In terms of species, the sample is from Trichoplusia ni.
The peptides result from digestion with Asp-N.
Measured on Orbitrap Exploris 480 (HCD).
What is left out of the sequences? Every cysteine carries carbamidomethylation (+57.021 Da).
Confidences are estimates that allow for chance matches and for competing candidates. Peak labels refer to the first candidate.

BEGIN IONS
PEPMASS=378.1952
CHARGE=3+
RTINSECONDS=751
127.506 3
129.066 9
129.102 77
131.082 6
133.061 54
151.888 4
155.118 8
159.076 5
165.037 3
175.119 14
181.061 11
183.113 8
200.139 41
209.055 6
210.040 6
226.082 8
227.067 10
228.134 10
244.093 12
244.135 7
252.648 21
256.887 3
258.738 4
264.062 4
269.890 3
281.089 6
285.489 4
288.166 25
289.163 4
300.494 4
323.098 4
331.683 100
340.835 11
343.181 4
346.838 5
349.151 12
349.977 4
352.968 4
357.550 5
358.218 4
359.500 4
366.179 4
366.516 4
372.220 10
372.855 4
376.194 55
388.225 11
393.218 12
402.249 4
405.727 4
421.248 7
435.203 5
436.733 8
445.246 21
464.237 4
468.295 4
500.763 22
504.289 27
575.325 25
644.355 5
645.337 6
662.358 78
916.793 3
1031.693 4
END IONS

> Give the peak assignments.
175.119 y1 +R, 289.163 y2 +N, 376.194 y3 +S, 504.289 y4 +K, 252.648 y4²⁺, 575.325 y5 +A, 288.166 y5²⁺, 662.358 y6 +S, 331.683 y6²⁺, 388.225 y7²⁺ +I, 445.246 y8²⁺ +N, 244.093 b2 +DQ, 244.135 y4-NH3²⁺, 645.337 y6-NH3, 436.733 y8-NH3²⁺, 500.763 y9-NH3²⁺, 226.082 b2-H2O, 227.067 b2-NH3, 131.082 internal SA-CO, 159.076 internal SA, 200.139 internal AK, 228.134 internal NI

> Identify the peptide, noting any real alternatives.
DQNISAKSNR
Reliability: 0.99
Lower-ranked matches: -

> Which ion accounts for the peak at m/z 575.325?
m/z 575.325 corresponds to y5, i.e. the last 5 residues (AKSNR), charge 1+.

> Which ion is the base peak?
The peak at m/z 331.683 is the ion y6²⁺, which here means the last 6 residues (SAKSNR), charge 2+.